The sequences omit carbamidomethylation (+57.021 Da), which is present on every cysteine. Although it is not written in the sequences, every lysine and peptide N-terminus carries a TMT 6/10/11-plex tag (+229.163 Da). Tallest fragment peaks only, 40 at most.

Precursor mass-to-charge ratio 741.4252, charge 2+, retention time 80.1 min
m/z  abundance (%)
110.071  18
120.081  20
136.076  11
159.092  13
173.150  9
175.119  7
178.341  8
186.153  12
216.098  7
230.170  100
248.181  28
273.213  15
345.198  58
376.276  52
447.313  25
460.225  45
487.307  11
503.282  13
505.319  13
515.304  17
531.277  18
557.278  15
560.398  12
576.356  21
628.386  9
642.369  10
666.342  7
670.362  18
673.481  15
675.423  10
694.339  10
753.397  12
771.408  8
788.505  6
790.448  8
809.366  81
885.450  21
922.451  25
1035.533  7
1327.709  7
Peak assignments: 376.28 -> y1+ +K, 447.31 -> y2+ +A, 560.40 -> y3+ +I, 673.48 -> y4+ +L, 788.51 -> y5+ +D, 345.20 -> b1+ +D, 531.28 -> b2+ +W, 694.34 -> b3+ +Y, 809.37 -> b4+ +D, 922.45 -> b5+ +L, 1035.53 -> b6+ +I, 503.28 -> a2+, 666.34 -> a3+, 136.08 -> Imm-Y, 159.09 -> Imm-W, 230.17 -> tag ion
Potential peptides: {"DWYDLIAK": "very strong"}
PTMs: only the fixed ones
Monoisotopic mass: 1480.8332 Da
Precursor mass error: +1.8 ppm
Share of listed intensity explained: 57%
Cleavages seen: 7 of 7
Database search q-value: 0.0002
Protein match: Nebulin (NEB, P20929)
Residues: 1299-1306
Further peaks fit a co-eluting peptide: DDPLTNLNTAFDVAEK, charge 3, m/z 741.06; its peaks: 460.23 -> b2+, 505.32 -> y2+, 557.28 -> b3+, 576.36 -> y3+, 670.36 -> b4+, 675.42 -> y4+, 771.41 -> b5+, 790.45 -> y5+, 885.45 -> b6+

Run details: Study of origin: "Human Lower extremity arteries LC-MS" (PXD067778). In terms of species, the sample is from Homo sapiens. The study screens proteins in lower extremity arteries from patients with type 2 diabetes and from non-diabetic controls to find therapeutic targets for diabetic vascular complications. Three diabetic and three control artery samples, obtained at amputation, were labelled with a 6-plex TMT and measured together in repeated injections. Experimental condition: material: lower extremity artery. enzyme=trypsin. Acquisition details: instrument TripleTOF 5600, fragmentation HCD.